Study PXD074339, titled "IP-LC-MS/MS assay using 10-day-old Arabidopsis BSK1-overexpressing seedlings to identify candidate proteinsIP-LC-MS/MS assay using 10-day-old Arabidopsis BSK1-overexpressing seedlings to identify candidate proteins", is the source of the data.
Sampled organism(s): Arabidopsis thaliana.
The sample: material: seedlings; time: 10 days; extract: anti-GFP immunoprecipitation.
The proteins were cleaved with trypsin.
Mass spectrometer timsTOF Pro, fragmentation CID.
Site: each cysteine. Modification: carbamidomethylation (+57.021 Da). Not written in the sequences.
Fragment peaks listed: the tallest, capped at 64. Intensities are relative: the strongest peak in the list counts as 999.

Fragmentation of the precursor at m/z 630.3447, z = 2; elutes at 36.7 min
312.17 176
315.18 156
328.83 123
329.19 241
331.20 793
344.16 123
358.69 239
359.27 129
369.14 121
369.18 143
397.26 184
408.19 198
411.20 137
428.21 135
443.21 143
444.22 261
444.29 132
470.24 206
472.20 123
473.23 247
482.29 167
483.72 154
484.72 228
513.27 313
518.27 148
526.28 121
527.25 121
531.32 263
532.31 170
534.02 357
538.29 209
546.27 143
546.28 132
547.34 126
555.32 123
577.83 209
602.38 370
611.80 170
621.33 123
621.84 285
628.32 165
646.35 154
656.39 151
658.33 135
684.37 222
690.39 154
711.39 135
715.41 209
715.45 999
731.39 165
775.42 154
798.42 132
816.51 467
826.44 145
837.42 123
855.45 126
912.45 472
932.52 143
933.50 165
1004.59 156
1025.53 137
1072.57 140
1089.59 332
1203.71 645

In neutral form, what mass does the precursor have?
1258.675 Da, i.e. (m/z − 1.00728) × 2.

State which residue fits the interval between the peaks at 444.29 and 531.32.
Gap: 87.03 | Match: serine (S) | Residue mass: 87.03

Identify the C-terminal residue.
K, that is, lysine.

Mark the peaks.
- y3 +PSK, 331.20
- y4 +L, 444.29
- y5 +S, 531.32
- y7 +IA, 715.45
- y11, 1089.59
- b5, 444.22
- b7 +TI, 658.33
- y11-NH3, 1072.57
- b6-H2O, 527.25
- b9-H2O, 798.42
- parent-H2O²⁺, 621.33
- parent-NH3²⁺, 621.84

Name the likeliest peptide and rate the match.
GLSADTIASLPSK 99%